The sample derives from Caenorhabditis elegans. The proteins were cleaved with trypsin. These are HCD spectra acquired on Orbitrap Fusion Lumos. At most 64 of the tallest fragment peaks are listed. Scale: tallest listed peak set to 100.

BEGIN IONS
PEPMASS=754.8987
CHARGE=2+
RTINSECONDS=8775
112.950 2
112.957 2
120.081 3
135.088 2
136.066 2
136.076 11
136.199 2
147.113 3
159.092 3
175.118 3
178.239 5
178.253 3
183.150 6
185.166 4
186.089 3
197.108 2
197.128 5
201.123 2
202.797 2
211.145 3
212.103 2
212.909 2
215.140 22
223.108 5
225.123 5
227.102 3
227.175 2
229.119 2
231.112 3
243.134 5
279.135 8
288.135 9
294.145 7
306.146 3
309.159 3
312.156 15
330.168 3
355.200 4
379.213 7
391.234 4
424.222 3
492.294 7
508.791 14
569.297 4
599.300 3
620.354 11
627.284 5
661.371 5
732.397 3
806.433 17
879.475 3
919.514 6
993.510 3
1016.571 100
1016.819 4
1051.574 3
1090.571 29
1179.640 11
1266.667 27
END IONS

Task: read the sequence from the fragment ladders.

At charge 2+, a precursor m/z of 754.8987 gives a neutral mass of 1507.783 Da.

Here is the y series, read from the C-terminus and starting from water plus a proton (19.018):
y1 175.118: +156.100 = R
y3 379.213: +204.095 = maybe F + G; order not shown
y4 492.294: +113.081 = L/I
y5 620.354: +128.060 = Q
y6 806.433: +186.079 = W
y7 919.514: +113.081 = L/I
y8 1016.571: +97.057 = P
y9 1179.640: +163.069 = Y
y10 1266.667: +87.027 = S
The gap from the last y ion to the whole peptide (MH+) is 242.12, which corresponds to maybe E + L/I, or K + N; order not shown

Series: b; read from: N-terminus; start: a proton (1.007):
b2 243.134: +242.127 = maybe E + L/I, or K + N; order not shown
b3 330.168: +87.034 = S

Putting the steps together: [242.127]SYPLWQL[204.095]R. This is not a full sequence. L stands for leucine or isoleucine, which have the same mass.

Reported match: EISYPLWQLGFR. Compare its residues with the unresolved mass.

242.127 = EI (calculated 242.127)
204.095 = GF (calculated 204.090)
Calculated mass 1507.782 Da; observed 1507.783 Da.

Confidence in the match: very strong
What each peak is:
- y1, 175.118
- y3, 379.213
- y4, 492.294
- y5, 620.354
- y6, 806.433
- y7, 919.514
- y8, 1016.571
- y8(2+), 508.791
- y9, 1179.640
- y10, 1266.667
- b2, 243.134
- b3, 330.168
- b2-H2O, 225.123
- b3-H2O, 312.156
- a2, 215.140
- int(PL-CO), 183.150
- int(IS), 201.123
- int(PL), 211.145
- Imm-F, 120.081
- Imm-Y, 136.076
- Imm-W, 159.092